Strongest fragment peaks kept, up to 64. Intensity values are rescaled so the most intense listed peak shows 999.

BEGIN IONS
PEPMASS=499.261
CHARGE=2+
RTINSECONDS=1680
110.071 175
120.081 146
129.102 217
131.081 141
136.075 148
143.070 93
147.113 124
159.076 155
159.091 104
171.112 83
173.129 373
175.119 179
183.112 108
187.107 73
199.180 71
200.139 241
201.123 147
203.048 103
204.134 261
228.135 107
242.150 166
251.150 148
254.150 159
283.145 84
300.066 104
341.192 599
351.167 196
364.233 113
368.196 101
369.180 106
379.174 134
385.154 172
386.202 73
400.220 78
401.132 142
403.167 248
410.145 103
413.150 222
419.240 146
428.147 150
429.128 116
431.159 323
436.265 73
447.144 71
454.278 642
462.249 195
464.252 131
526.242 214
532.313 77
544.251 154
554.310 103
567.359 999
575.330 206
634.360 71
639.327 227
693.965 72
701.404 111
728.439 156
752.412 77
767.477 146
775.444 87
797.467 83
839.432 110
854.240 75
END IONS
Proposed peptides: {"SASLLFGM(ox)R": "fairly high"}
Modified residues: oxidation on M8 | Cleavages seen: 6 of 8 | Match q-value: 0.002 | Protein match: Amyloid beta precursor protein binding family B member 1 (APBB1, O00213) | Protein positions: 205-213 | Taxon: Homo sapiens | Observed mass: 996.507 Da
Fragment annotation: y1 175.12, y3 379.17, y4 526.24, y5 639.33, y6 752.41, b2 159.08, y4-CH4SO 462.25, y5-CH4SO 575.33, y6-NH3++ 368.20, y7-CH4SO 775.44, a2 131.08, imm F 120.08

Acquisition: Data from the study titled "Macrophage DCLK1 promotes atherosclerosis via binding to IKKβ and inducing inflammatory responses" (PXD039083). The sample material stems from Homo sapiens. Sample conditions: strain: HEK293T; material: cell lysate immunoprecipitate; genotype: Flag-DCLK1 overexpression; extract: co-immunoprecipitation. Cleaved with trypsin. MS instrument: Q Exactive Plus | fragmentation: HCD.